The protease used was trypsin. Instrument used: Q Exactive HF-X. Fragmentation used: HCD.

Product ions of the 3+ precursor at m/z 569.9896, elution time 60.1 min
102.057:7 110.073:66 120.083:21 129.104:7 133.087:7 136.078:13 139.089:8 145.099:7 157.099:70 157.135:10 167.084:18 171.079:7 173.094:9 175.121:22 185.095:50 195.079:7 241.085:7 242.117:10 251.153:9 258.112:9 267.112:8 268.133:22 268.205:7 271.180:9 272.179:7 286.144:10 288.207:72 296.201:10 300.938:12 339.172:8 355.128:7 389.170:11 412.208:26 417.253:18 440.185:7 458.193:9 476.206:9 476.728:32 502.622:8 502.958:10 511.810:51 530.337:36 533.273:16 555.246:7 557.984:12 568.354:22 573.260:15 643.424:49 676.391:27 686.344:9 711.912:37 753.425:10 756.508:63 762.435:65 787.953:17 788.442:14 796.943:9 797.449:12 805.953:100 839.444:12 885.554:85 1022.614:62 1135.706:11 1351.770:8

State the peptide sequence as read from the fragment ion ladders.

The precursor at m/z 569.9896, charge 3+, has a neutral mass of 1706.947 Da.

Series: y; read from: C-terminus; start: water plus a proton (19.018):
y1 175.121: +156.103 = R
y2 288.207: +113.086 = L/I
y3 417.253: +129.046 = E
y4 530.337: +113.084 = L/I
y5 643.424: +113.087 = L/I
y6 756.508: +113.084 = L/I
y7 885.554: +129.046 = E
y8 1022.614: +137.060 = H
y9 1135.706: +113.092 = L/I
y11 1351.770: +216.064 = maybe D + T, or E + S; order not shown
Gap from the last y ion to MH+: 356.18 = a gap of unknown composition

The b-ion series, read from the N-terminus, with a start of 1.007 (one proton):
b2 185.095: +184.088 = maybe P + S; order not shown
b3 286.144: +101.049 = T
b ion 573.260: +287.116 = maybe T + W; order not shown
b ion 686.344: +113.084 = L/I

From b 286.144, y 1351.770 and the neutral mass: 71.05 = A

Combined: [gap 184.088]TA[gap 216.064]LHELLLELR. These steps give only the mass of each gap. Leu and Ile weigh the same, so both are written L.

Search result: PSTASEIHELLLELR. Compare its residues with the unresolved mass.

184.088 = PS (calculated 184.085)
216.064 = SE (calculated 216.075)
The whole peptide comes to 1706.920 Da, against 1706.947 measured.

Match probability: 99%
Ions assigned:
102.057 → Imm-E
110.073 → Imm-H
145.099 → internal-TA-CO
157.099 → a2
167.084 → b2-H2O
173.094 → internal-TA
175.121 → y1
185.095 → b2
251.153 → internal-IH
267.112 → internal-HE
268.133 → b3-H2O
271.180 → y2-NH3
286.144 → b3
288.207 → y2
339.172 → b4-H2O
389.170 → internal-TASE
412.208 → b8(2+)
417.253 → y3
476.728 → b9(2+)
511.810 → y8(2+)
530.337 → y4
533.273 → b10(2+)
555.246 → b6-H2O
568.354 → y9(2+)
573.260 → b6
643.424 → y5
676.391 → y11(2+)
686.344 → b7
711.912 → y12(2+)
753.425 → y13-H2O(2+)
756.508 → y6
762.435 → y13(2+)
796.943 → y14-H2O(2+)
797.449 → y14-H2O(2+) isotope
805.953 → y14(2+)
885.554 → y7
1022.614 → y8
1135.706 → y9
1351.770 → y11